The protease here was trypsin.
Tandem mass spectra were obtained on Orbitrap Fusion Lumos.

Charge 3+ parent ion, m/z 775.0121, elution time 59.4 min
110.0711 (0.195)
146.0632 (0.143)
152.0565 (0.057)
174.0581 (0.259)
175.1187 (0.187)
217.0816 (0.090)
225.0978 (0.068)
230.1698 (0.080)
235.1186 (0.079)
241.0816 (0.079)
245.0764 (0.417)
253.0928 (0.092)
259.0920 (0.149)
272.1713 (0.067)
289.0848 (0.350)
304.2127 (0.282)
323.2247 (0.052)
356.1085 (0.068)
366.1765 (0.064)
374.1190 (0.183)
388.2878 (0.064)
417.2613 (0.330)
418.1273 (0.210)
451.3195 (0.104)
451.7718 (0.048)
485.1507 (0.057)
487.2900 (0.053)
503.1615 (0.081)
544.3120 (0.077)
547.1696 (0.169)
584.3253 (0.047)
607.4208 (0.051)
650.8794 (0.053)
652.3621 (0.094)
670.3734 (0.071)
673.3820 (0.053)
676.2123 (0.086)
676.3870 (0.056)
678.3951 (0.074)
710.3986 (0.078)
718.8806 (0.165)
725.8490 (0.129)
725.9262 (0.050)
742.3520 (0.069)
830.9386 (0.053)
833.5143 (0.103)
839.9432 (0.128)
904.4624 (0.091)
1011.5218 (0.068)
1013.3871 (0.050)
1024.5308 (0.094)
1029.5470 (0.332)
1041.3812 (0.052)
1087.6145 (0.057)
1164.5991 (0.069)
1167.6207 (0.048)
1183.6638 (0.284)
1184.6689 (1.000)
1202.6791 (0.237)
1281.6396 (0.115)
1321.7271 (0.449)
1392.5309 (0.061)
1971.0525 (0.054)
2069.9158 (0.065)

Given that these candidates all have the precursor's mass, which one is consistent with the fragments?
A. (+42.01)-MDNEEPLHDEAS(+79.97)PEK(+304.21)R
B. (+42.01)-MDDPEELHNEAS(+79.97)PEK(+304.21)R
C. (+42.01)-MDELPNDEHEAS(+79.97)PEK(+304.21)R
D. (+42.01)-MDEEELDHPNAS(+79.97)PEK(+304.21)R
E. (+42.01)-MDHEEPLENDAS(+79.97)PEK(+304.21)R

D: (+42.01)-MDEEELDHPNAS(+79.97)PEK(+304.21)R. b and y ions matched to peaks: 7 for A, 7 for B, 8 for C, 11 for D and 7 for E.

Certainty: almost certain
Peak annotations:
1184.6689  y8-H3PO4
1321.7271  y9-H3PO4
245.0764  int. DE
289.0848  b2
417.2613  y4 2+
304.2127  y2 2+
174.0581  b1
418.1273  b3
110.0711  immonium H
175.1187  y1
374.1190  int. DEE
547.1696  b4
718.8806  y10-H3PO4 2+
259.0920  int. EE
146.0632  a1
839.9432  y12-H3PO4 2+
833.5143  y4
253.0928  int. DH
904.4624  y13-H3PO4 2+
217.0816  int. DE-CO
676.2123  b5
503.1615  int. DEEE
241.0816  int. EE-H2O
235.1186  int. HP
544.3120  y7-H3PO4 2+
742.3520  prec-H3PO4 3+
356.1085  int. DEE-H2O
225.0978  int. DH-CO
366.1765  int. LDH
1392.5309  b12-H3PO4
1087.6145  y7-H3PO4
487.2900  y6-H3PO4 2+
1041.3812  b8
607.4208  y2
1013.3871  a8
451.7718  y5-H3PO4 2+